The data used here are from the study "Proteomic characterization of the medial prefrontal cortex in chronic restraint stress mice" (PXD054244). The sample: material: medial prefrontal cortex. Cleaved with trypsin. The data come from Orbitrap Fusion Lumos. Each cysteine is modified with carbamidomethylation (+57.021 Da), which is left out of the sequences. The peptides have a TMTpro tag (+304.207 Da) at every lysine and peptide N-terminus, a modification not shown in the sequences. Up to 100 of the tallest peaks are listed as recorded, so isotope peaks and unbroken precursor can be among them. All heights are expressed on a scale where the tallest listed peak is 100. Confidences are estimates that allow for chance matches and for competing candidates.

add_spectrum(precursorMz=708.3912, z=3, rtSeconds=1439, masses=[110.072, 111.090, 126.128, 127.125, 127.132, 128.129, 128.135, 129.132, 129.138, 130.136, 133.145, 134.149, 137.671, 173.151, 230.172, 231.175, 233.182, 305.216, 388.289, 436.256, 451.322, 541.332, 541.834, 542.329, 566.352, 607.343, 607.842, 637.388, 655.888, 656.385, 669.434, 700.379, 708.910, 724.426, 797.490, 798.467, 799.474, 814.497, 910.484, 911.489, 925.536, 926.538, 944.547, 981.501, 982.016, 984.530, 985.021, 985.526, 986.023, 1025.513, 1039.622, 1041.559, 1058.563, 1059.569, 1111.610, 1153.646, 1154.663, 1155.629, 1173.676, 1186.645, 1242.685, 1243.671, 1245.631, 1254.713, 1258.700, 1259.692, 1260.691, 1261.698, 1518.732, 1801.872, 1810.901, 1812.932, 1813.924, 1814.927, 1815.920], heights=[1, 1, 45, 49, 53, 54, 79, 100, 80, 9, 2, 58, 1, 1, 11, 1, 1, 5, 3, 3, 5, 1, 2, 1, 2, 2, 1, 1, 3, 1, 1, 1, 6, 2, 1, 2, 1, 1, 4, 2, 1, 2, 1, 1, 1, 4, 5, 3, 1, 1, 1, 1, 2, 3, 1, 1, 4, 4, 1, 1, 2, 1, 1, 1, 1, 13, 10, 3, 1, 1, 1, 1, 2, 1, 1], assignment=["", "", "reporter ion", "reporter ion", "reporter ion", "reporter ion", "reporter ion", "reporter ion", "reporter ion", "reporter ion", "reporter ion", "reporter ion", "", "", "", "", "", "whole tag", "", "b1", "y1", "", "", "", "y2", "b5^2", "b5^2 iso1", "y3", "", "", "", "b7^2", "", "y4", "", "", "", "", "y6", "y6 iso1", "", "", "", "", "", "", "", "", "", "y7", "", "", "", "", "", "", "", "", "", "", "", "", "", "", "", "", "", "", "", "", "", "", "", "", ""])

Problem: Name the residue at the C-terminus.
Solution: K = lysine.

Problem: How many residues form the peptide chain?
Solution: Length: 11 residues.

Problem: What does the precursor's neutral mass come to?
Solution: Applying (m/z − 1.00728) × 3 yields 2122.152 Da.

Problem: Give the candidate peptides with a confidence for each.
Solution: MTKEDGESADK
ID confidence: almost certain, 99%